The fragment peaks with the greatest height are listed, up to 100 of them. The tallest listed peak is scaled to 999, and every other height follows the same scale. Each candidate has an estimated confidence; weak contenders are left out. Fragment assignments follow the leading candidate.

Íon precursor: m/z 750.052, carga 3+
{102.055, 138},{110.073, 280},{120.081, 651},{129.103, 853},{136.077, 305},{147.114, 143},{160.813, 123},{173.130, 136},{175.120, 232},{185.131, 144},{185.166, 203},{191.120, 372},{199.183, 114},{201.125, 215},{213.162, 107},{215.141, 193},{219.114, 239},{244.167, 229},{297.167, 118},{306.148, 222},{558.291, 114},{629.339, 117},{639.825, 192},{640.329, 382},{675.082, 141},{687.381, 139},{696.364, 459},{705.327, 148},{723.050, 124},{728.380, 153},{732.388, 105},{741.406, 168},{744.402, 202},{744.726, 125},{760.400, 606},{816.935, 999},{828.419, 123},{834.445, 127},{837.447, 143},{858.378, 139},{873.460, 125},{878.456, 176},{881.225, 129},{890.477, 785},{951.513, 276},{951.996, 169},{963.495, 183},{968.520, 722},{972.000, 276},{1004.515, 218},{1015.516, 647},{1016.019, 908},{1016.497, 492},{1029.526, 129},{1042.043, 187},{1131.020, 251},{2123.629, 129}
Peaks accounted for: 816.935 (y14++); 1016.019 (y17++ M+1); 890.477 (y15++); 120.081 (imm F); 1015.516 (y17++); 760.400 (y13++); 696.364 (y12++); 191.120 (a2+); 136.077 (imm Y); 972.000 (y16++); 219.114 (b2+); 175.120 (y1+); 306.148 (b3+); 639.825 (y11++); 963.495 (y16-NH3++); 732.388 (y6+)
Top candidate: AFSYFLQLNPAYTGTWGRR
Assignment confidence: 99%
Elemental formula: C106H150N28O27; Cleavages seen: 9 of 18; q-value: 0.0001; From protein: Glycerol-3-phosphate dehydrogenase (DEACI_1302, A0A8S0W7E1); Position in protein: 70-88; Protein's organism: Acididesulfobacillus acetoxydans; Measured neutral mass: 2247.134 Da; Stretches of unproven order: A1-F2, N9-T13, G14-R18

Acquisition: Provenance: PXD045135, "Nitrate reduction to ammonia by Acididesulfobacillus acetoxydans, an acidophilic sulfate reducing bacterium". Taxonomy: Acididesulfobacillus acetoxydans. Recorded for this sample: strain: DSM 29876; material: cells; medium: anoxic basal medium with glycerol and yeast extract; time: mid-exponential phase; treatment: sulfate as electron acceptor (20 mM sulfate). The enzyme used for digestion was trypsin. Data were collected with HCD fragmentation on Orbitrap Exploris 480.